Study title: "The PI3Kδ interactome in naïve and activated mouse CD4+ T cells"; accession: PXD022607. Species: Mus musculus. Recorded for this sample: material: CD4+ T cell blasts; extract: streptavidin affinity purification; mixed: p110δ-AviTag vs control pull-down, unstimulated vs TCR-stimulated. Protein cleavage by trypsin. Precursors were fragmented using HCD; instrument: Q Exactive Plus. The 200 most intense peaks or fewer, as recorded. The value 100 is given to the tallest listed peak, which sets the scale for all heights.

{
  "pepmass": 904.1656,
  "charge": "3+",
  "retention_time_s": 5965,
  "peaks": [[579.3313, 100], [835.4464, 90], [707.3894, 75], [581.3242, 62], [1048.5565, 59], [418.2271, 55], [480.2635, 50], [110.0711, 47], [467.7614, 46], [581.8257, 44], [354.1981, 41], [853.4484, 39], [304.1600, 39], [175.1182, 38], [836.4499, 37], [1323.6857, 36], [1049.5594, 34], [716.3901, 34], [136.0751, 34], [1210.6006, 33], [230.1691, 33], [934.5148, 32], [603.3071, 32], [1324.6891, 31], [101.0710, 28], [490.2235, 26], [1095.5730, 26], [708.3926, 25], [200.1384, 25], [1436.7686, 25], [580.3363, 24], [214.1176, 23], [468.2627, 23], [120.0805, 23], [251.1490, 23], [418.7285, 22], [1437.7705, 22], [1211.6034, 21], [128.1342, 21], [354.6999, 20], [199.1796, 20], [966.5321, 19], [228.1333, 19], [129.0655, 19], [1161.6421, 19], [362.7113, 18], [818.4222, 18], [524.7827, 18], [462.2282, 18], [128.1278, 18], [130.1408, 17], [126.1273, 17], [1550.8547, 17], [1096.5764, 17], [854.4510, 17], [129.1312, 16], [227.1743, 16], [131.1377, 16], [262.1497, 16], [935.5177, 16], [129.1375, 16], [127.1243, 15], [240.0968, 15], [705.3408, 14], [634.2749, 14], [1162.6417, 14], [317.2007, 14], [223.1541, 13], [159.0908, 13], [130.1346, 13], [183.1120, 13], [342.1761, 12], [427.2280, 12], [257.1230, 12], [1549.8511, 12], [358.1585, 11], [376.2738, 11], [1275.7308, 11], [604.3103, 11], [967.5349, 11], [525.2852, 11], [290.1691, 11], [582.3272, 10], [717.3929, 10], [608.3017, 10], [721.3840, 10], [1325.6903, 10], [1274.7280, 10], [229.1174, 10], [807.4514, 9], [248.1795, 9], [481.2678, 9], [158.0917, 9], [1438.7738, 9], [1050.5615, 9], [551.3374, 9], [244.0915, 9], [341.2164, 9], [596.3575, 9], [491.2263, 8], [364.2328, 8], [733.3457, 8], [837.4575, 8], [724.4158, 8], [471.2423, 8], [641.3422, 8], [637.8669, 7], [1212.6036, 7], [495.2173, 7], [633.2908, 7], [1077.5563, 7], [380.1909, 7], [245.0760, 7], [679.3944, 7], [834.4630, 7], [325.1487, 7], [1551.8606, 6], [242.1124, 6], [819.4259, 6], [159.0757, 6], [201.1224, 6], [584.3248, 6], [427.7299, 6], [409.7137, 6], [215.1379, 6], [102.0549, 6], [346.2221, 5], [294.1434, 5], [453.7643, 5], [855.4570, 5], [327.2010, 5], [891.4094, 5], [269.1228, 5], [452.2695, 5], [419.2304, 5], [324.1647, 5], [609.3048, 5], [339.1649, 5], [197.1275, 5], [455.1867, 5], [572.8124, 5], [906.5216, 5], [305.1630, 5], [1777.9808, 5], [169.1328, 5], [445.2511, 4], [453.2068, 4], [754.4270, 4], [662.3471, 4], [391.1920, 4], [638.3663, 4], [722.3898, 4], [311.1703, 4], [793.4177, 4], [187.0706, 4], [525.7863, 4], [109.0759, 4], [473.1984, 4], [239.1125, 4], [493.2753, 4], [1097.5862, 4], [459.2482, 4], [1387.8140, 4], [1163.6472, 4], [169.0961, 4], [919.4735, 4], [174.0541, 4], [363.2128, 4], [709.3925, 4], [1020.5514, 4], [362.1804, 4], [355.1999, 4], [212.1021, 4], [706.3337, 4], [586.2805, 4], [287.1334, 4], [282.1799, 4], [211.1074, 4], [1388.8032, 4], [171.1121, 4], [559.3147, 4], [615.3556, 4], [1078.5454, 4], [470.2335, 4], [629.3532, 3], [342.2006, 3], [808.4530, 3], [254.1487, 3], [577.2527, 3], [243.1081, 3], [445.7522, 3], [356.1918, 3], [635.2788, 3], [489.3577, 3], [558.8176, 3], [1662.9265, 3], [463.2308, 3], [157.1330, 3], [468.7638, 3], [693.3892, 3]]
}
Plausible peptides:
1. (+229.16)-SYVQQVNILIIDEIHLLGEER (prob. 0.99)
Mods: a TMT 6/10/11-plex tag on the N-terminus
Molecular formula: C119[13C]4H201N30[15N]O37
Theoretical neutral mass: 2709.4904 Da
Matched intensity: 72%
Bond coverage: 19 of 20
Protein: Activating signal cointegrator 1 complex subunit 3 (Ascc3, E9PZJ8)
Protein positions: 1443-1463
Taxon: Mus musculus
Neutral mass: 2709.475 Da
Fragment assignments: y1 175.12, y2 304.16, y4 490.22, y5 603.31, y6 716.39, y7 853.45, y7 2+ 427.23, y8 966.53, y9 1095.57, y10 1210.60, y11 1323.69, y11 2+ 662.35, y12 1436.77, y13 1549.85, y14 1662.93, b1 317.20, b2 480.26, b3 579.33, b4 707.39, b5 835.45, b6 934.51, b7 1048.56, b8 1161.64, b9 1274.73, b10 1387.81, y1-NH3 158.09, y2-NH3 287.13, y4-NH3 473.20, y5-NH3 586.28, y7-H2O 2+ 418.23, y9-H2O 1077.56, y9-NH3 1078.55, b5-NH3 818.42, a2 452.27, a3 551.34, a4 679.39, a5 807.45, a6 906.52, internal GE-CO 159.08, internal LG 171.11, internal GE 187.07, internal IL-CO 199.18, internal VQ-CO 200.14, internal ID-CO 201.12, internal VN 214.12, internal IH-CO 223.15, internal IL 227.17, internal VQ 228.13, internal ID 229.12, internal DE 245.08, internal IH 251.15, internal QQ 257.12, internal VNI 327.20, internal NIL 341.22, internal QVN 342.18, internal IID 342.20, internal VQQ 356.19, internal IDE 358.16, internal EIH-H2O 362.18, internal IHL 364.23, internal EIH 380.19, internal QQVN 470.23, internal IIDE 471.24, internal EIHL 493.28, internal DEIH 495.22, imm. Q 101.07, imm. E 102.05, imm. H 110.07, imm. Y 136.08, cleaved tag 230.17, tag reporter 126.13, tag reporter 127.12, tag reporter 128.13, tag reporter 128.13, tag reporter 129.13, tag reporter 129.14, tag reporter 130.13, tag reporter 130.14, tag reporter 131.14, y2 iso1 305.16, y7-H2O 2+ iso1 418.73, y7-H2O 2+ iso2 419.23, y7 2+ iso1 427.73, b2 iso1 481.27, y4 iso1 491.23, b3 iso1 580.34, y5 iso1 604.31, b4 iso1 708.39, b4 iso2 709.39, y6 iso1 717.39, a5 iso1 808.45, b5-NH3 iso1 819.43, b5 iso1 836.45, b5 iso2 837.46, y7 iso1 854.45, y7 iso2 855.46, b6 iso1 935.52, y8 iso1 967.53, b7 iso1 1049.56, b7 iso2 1050.56, y9 iso1 1096.58, y9 iso2 1097.59, b8 iso1 1162.64, b8 iso2 1163.65, y10 iso1 1211.60, y10 iso2 1212.60, b9 iso1 1275.73, y11 iso1 1324.69, y11 iso2 1325.69, y12 iso1 1437.77, y12 iso2 1438.77, y13 iso1 1550.85, y13 iso2 1551.86